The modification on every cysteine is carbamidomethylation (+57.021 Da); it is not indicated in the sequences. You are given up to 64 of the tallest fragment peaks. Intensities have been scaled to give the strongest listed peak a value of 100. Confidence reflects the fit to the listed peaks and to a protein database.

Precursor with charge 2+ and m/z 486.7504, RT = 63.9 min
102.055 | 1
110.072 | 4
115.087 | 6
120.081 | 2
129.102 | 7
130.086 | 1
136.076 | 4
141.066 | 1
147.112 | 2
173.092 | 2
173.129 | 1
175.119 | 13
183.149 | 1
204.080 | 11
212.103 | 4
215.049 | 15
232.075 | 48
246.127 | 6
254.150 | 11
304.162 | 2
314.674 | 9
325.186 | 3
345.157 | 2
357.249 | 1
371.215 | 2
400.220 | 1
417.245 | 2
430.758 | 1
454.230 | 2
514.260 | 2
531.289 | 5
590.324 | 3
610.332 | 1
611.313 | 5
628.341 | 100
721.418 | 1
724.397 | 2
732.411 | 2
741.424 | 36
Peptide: ACLPNLER, high
Mods: only the fixed ones
Calculated mass: 971.4859 Da
Matched intensity: 78%
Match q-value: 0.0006
Precursor neutral mass: 971.486 Da
Peptide ends: one end was not made by the enzyme
Peak labels: 175.119: y1, 304.162: y2, 417.245: y3, 531.289: y4, 628.341: y5, 314.674: y5 2+, 741.424: y6, 371.215: y6 2+, 232.075: b2, 345.157: b3, 400.220: y3-NH3, 514.260: y4-NH3, 610.332: y5-H2O, 611.313: y5-NH3, 724.397: y6-NH3, 204.080: a2, 212.103: internal PN, 325.186: internal LPN, 454.230: internal PNLE, 102.055: imm. E

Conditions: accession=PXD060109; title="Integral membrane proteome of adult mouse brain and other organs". Sample: Mus musculus. The sample: genotype: wild type; material: spleen; extract: integral membrane fraction (carbonate-extracted); time: adult. The peptides result from digestion with trypsin.